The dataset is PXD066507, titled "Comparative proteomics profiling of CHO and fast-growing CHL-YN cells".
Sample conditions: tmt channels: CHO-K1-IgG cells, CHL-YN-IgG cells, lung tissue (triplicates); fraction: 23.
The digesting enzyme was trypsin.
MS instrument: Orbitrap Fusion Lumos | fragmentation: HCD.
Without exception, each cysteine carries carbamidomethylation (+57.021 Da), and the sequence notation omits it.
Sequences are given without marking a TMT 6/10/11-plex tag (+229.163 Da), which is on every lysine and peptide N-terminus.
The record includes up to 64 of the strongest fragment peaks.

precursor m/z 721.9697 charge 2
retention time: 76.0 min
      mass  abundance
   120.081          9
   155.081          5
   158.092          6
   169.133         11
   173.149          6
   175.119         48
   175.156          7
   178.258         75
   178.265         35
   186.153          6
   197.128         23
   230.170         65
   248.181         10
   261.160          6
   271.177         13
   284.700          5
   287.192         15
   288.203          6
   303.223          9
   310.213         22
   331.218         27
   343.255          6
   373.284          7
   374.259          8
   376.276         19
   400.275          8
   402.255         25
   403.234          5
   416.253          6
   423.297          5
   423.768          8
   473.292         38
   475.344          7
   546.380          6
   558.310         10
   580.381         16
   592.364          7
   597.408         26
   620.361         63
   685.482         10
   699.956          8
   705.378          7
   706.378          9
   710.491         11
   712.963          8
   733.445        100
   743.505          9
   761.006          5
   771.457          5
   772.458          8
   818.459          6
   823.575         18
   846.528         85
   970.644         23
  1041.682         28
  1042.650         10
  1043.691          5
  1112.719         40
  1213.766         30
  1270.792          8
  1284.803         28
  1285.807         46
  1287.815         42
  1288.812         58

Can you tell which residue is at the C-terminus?
Arginine (R)

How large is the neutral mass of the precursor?
1441.925 Da, i.e. (m/z − 1.00728) × 2.

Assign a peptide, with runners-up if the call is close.
  TAAFLLPVIIR	0.99

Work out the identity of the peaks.
175.119 (y1), 288.203 (y2), 597.408 (y5), 710.491 (y6), 823.575 (y7), 970.644 (y8), 1041.682 (y9), 1112.719 (y10), 331.218 (b1), 402.255 (b2), 473.292 (b3), 620.361 (b4), 733.445 (b5), 846.528 (b6), 1042.650 (b8), 158.092 (y1-NH3), 271.177 (y2-NH3), 580.381 (y5-NH3), 303.223 (a1), 374.259 (a2), 592.364 (a4), 712.963 (precursor-H2O++), 169.133 (internal PV-CO), 197.128 (internal PV), 261.160 (internal FL), 310.213 (internal LPV), 403.234 (internal AAFL), 423.297 (internal LLPV), 120.081 (Imm-F), 230.170 (intact tag)

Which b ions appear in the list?
b1, b2, b3, b4, b5, b6 and b8.